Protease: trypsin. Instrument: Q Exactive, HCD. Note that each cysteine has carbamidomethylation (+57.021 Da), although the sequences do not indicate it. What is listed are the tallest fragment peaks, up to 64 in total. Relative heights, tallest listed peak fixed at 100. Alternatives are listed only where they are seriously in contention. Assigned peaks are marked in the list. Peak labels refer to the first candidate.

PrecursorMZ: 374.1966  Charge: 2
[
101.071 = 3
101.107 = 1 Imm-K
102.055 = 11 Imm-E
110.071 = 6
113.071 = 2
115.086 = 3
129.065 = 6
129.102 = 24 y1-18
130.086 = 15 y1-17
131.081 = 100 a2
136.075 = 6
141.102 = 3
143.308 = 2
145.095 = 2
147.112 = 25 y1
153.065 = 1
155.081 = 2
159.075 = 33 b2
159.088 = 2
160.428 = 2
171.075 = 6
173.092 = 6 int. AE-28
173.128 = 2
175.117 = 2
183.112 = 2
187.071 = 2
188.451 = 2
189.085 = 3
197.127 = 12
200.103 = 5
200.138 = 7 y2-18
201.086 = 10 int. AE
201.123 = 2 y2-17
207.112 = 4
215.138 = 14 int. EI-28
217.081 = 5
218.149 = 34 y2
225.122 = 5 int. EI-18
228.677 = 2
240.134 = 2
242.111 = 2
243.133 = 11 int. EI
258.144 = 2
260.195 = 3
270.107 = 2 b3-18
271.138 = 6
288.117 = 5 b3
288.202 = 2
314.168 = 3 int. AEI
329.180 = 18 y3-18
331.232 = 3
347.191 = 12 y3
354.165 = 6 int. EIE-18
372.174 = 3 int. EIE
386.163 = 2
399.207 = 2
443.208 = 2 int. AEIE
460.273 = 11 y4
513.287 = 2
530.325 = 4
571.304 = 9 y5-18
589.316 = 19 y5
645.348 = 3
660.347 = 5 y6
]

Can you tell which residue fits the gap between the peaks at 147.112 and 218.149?
Observed difference: 71.037. Matching residue: alanine (A). Residue mass: 71.037.

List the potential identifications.
SAEIEAK
Match confidence: 0.99

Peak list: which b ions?
b2 and b3.

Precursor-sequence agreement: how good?
The m/z should be 374.1978 in theory, so the error is -3.2 ppm.